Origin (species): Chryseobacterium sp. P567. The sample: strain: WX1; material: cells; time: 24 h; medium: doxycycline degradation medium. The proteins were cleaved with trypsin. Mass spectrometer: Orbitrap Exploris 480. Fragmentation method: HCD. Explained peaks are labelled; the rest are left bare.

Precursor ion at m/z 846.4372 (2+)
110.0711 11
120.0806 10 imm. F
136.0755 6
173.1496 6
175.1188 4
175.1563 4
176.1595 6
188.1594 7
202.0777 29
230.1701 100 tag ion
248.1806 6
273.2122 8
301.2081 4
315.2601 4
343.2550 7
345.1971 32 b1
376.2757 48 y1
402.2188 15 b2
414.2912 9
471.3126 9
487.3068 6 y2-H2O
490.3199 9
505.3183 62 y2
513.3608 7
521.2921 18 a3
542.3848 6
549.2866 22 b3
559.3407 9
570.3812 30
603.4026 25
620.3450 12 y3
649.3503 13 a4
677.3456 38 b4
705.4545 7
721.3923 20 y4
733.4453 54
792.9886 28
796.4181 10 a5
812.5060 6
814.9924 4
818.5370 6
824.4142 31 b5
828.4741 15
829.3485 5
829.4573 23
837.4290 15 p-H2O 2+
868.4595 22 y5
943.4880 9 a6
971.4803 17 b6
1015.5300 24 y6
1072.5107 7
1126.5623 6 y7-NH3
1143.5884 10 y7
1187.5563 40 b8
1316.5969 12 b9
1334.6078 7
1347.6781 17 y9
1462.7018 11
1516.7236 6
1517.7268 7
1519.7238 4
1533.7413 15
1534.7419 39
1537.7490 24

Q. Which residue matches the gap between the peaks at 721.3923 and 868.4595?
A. Subtraction gives 147.0672, which matches the residue mass of phenylalanine (F) (147.0684).

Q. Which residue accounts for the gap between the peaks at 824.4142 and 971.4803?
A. That is a gap of 147.0661, so it matches phenylalanine (F) (residue mass 147.0684).

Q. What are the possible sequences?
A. [TMT6plex]-N[Deamidated]GFQFFTDEK[TMT6plex]
P(correct): 99%

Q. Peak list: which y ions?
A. y1, y2, y3, y4, y5, y6, y7 and y9.

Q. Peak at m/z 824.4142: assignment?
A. The peak at m/z 824.4142 comes from b5, that is, the first 5 residues (NGFQF), charge 1+.

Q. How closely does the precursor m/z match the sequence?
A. Referenced to the computed m/z of 846.4377, the error is -0.6 ppm.

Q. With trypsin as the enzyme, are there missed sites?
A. None present.